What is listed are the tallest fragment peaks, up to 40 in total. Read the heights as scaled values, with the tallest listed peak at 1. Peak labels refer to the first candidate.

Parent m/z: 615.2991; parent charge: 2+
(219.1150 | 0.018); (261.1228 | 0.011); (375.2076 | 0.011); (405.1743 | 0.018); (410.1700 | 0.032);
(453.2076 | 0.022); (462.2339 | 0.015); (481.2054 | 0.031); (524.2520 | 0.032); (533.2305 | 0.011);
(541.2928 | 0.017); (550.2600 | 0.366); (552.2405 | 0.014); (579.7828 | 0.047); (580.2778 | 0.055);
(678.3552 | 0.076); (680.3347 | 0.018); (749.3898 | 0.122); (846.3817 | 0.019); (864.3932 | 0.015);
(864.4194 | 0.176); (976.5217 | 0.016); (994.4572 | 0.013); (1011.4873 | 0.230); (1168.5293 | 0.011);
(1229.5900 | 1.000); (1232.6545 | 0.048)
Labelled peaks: 453.2076 y(3) +YDR, 550.2600 y(4) +P, 678.3552 y(5) +K, 749.3898 y(6) +A, 864.4194 y(7) +D, 1011.4873 y(8) +F, 579.7828 y(9)++ +F, 219.1150 b(2) +AF, 481.2054 b(4) +FD, 552.2405 b(5) +A, 680.3347 b(6) +K, 533.2305 y(4)-NH3, 994.4572 y(8)-NH3, 524.2520 a(5), 1229.5900 precursor, 261.1228 PY internal, 410.1700 FFD internal, 462.2339 FDAK internal
Call: AFFDAKPYDR, probability 0.99
Mods: none; Monoisotopic mass: 1228.5877 Da; Error: -3.3 ppm; Matched intensity: 91%; Bonds covered: 7 of 9; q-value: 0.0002; Taxon: Akkermansia muciniphila; Observed mass: 1228.584 Da; Order not shown by the fragments: Y8-R10

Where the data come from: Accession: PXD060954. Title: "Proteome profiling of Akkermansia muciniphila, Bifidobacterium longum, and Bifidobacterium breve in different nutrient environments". The sample derives from Akkermansia muciniphila ATCC BAA-835. Sample details: strain: ATCC BAA-835; treatment: monoculture; medium: BHI base medium; material: cell pellet; time: 24 h. For digestion, trypsin was used. Spectra from timsTOF Pro.